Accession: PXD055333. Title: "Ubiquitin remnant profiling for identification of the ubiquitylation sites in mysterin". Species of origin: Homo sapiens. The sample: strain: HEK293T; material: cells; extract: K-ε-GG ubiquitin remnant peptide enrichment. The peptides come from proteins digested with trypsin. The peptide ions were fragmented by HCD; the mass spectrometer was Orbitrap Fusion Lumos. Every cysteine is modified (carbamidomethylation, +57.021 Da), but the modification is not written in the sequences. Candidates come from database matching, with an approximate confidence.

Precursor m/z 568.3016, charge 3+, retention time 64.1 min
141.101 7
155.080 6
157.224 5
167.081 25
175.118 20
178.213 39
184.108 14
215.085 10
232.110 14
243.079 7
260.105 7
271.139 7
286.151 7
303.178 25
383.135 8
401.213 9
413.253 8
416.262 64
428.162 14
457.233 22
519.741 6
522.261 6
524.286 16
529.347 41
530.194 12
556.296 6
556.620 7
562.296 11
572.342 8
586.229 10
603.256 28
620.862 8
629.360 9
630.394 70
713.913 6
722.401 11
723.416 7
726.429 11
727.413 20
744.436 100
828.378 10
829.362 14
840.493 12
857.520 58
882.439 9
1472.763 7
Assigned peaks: 175.12 [y1] | 303.18 [y2] | 416.26 [y3] | 529.35 [y4] | 630.39 [y5] | 744.44 [y6] | 857.52 [y7] | 629.36 [y10++] | 722.40 [y12++] | 260.11 [b2] | 286.15 [y2-NH3] | 726.43 [y6-H2O] | 727.41 [y6-NH3] | 840.49 [y7-NH3] | 620.86 [y10-NH3++] | 243.08 [b2-NH3] | 428.16 [b4-H2O] | 530.19 [b5-NH3] | 586.23 [b6-H2O] | 828.38 [b7-H2O] | 829.36 [b7-NH3] | 232.11 [a2] | 562.30 [precursor-H2O+++] | 401.21 [TGK[GG] internal] | 413.25 [GK[GG]L internal]
Sequence: QMADTGK[GG]LNTLLQR
Confidence: 0.99
Theoretical neutral mass: 1701.8832 Da; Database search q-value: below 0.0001; Source protein: Heterogeneous nuclear ribonucleoprotein U (HNRNPU, Q00839); Location: 545-558; Species: Homo sapiens; Precursor neutral mass: 1701.883 Da